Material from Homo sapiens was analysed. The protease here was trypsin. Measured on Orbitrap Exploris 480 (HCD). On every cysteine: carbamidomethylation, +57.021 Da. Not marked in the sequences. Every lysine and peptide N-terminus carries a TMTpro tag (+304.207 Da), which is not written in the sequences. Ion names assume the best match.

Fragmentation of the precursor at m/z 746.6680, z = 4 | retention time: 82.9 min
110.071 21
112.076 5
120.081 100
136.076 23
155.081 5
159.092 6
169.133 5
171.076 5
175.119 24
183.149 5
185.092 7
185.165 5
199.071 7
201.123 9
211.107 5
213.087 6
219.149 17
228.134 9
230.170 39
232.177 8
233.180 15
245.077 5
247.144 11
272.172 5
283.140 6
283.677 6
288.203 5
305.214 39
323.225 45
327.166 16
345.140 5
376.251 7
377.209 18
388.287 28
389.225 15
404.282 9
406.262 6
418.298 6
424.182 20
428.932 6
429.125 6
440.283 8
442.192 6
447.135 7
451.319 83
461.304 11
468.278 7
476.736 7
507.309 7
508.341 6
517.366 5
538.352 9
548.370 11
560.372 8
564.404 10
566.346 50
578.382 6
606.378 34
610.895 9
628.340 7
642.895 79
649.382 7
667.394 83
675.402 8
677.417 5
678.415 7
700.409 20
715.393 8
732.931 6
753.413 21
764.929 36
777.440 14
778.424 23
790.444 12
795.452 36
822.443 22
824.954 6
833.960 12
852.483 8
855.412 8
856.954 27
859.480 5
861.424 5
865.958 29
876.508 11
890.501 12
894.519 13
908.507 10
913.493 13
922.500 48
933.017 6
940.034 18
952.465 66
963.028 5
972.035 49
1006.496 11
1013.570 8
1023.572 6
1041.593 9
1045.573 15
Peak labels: 451.319 y1, 566.346 y2, 283.677 y2^2, 667.394 y3, 795.452 y4, 894.519 y5, 1041.593 y6, 406.262 b1, 507.309 b2, 606.378 b3, 753.413 b4, 852.483 b5, 642.895 b6^2, 700.409 b7^2, 764.929 b8^2, 822.443 b9^2, 865.958 b10^2, 922.500 b11^2, 972.035 b12^2, 1045.573 b13^2, 649.382 y3-H2O, 777.440 y4-H2O, 778.424 y4-NH3, 389.225 y4-H2O^2, 876.508 y5-H2O, 1023.572 y6-H2O, 856.954 b10-H2O^2, 913.493 b11-H2O^2, 963.028 b12-H2O^2, 578.382 a3, 201.123 int. TV, 219.149 int. VF-CO, 228.134 int. VQ, 245.077 int. N[Deamidated]E, 247.144 int. VF, 345.140 int. QTD, 447.135 int. N[Deamidated]EDS, 120.081 imm. F, 305.214 intact tag
Likeliest peptide: TTVM[Oxidation]VKN[Deamidated]EDSLVFVQTDK (confidence 0.99)
Mods: oxidation on M4 and deamidation on N7
Share of listed intensity explained: 59%
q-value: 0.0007
Taxon: Homo sapiens
Measured neutral mass: 2982.643 Da